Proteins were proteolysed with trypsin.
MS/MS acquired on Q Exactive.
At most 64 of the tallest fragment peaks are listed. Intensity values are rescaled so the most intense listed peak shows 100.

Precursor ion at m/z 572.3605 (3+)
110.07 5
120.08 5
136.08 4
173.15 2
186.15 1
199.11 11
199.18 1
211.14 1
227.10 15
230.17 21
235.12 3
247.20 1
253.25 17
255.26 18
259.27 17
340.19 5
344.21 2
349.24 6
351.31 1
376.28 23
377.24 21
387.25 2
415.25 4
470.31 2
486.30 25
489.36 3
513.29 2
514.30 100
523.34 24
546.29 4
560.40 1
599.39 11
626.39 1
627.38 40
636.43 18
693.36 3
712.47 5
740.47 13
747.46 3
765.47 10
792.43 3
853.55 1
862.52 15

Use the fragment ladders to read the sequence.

Converting the precursor at m/z 572.3605 (3+) to neutral mass gives 1714.060 Da.

The y-ion series, read from the C-terminus, with a start of 19.018 (water plus a proton):
y1 376.28: +357.26 = K(+229.16)
y2 523.34: +147.06 = F
y3 636.43: +113.09 = L/I
y4 765.47: +129.04 = E
y5 862.52: +97.05 = P
Going from the last y ion to the whole peptide (MH+): 852.55 = a gap that this step does not resolve

The b ions, taken from the N-terminus, build up from a proton (1.007):
b1 377.24: +376.23 = F with the terminal +229.16
b2 514.30: +137.06 = H
b3 627.38: +113.08 = L/I
b4 740.47: +113.09 = L/I
b5 853.55: +113.08 = L/I

The peptide in the match is [TMT6plex]-FHIILPELFK[TMT6plex], at 1714.059 Da by calculation. Caveat: nothing in these steps tells L from I.

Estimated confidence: 99%
Peak labels:
* 110.07 = immonium H
* 120.08 = immonium F
* 199.11 = internal-PE-CO
* 211.14 = internal-LP
* 227.10 = internal-PE
* 230.17 = cleaved tag
* 340.19 = internal-LPE
* 349.24 = a1
* 376.28 = y1
* 377.24 = b1
* 486.30 = a2
* 514.30 = b2
* 523.34 = y2
* 599.39 = a3
* 627.38 = b3
* 636.43 = y3
* 712.47 = a4
* 740.47 = b4
* 747.46 = y4-H2O
* 765.47 = y4
* 853.55 = b5
* 862.52 = y5